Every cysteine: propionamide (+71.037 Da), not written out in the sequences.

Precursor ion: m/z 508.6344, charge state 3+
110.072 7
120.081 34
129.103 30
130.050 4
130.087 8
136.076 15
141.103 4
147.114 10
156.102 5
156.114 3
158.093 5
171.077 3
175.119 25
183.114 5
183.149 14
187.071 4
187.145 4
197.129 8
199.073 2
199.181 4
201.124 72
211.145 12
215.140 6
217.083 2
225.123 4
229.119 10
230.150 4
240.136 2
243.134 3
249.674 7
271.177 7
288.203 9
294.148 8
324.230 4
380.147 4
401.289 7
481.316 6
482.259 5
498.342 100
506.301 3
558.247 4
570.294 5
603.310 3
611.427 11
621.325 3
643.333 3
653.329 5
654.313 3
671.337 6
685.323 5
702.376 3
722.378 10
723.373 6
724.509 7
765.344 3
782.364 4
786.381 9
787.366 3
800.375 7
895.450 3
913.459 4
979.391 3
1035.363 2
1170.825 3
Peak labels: 175.119 [y1+], 288.203 [y2+], 401.289 [y3+], 498.342 [y4+], 249.674 [y4++], 611.427 [y5+], 724.509 [y6+], 243.134 [b2+], 671.337 [b6+], 800.375 [b7+], 913.459 [b8+], 158.093 [y1-NH3+], 271.177 [y2-NH3+], 481.316 [y4-NH3+], 225.123 [b2-H2O+], 482.259 [b4-H2O+], 653.329 [b6-H2O+], 654.313 [b6-NH3+], 782.364 [b7-H2O+], 895.450 [b8-H2O+], 215.140 [a2+], 324.230 [LLP internal]
Candidate: ELKENGELLPILR
Certainty: almost certain, 99%
Lower-ranked matches: nothing close
Bond coverage: 8 of 12 | Protein: Glutaredoxin-3 (GLRX3, O76003) | Taxon: Homo sapiens | Residues the ladder does not order: E1-L2, K3-G6

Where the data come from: organism=Homo sapiens. Experimental condition: material: primary hepatic stellate cells; treatment: vehicle (PBS); time: 1 h; extract: anti-His tag co-immunoprecipitation. Proteins were proteolysed with trypsin. Data were collected with HCD fragmentation on Orbitrap Fusion.